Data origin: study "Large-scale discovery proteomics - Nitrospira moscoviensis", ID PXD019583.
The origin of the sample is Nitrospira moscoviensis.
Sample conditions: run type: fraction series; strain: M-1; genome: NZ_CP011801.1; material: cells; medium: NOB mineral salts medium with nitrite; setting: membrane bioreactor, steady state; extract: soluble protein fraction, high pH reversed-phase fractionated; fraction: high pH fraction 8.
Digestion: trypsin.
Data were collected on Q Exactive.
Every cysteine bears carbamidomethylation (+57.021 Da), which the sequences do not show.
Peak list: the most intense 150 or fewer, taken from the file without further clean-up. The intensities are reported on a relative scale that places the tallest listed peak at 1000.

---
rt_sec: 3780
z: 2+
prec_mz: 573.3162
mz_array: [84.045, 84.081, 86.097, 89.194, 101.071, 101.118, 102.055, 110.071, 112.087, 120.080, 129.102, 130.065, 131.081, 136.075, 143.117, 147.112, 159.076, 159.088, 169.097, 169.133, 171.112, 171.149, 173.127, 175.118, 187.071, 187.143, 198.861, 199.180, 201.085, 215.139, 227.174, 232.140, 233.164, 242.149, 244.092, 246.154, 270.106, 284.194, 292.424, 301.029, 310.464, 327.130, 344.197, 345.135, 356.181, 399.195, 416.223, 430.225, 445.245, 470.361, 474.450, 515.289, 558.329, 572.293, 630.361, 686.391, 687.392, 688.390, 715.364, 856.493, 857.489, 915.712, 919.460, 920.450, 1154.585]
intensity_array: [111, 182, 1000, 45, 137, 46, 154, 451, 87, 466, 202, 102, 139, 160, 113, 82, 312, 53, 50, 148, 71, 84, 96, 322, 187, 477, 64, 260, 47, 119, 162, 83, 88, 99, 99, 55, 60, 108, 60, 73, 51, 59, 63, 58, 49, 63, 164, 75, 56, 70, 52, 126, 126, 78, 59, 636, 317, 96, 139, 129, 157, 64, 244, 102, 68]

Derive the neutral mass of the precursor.
1144.618 Da, which is the difference m/z − 1.00728 multiplied by 2.

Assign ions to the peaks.
84.045 = immonium E-H2O; 86.097 = immonium L/I; 102.055 = immonium E; 112.087 = immonium R-NH3; 120.080 = immonium F; 175.118 = y1; 199.180 = a2; 227.174 = b2; 284.194 = b3; 399.195 = y4-NH3; 416.223 = y4; 515.289 = y5; 715.364 = y7; 919.460 = y9

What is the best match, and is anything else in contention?
LLGFAEVPGSR
Chance of being right: 99%
Could also be: none close

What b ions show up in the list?
b2 and b3.

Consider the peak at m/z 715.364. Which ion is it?
Ion y7 is the peak at m/z 715.364: the last 7 residues (AEVPGSR), charge 1+.

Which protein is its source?
Putative quinol-cytochrome c reductase, cytochrome b subunit (NITMOv2_1280, A0A0K2G9T1), residues 216 to 226.

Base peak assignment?
At m/z 86.097: immonium L/I, corresponding to the immonium ion of leucine or isoleucine.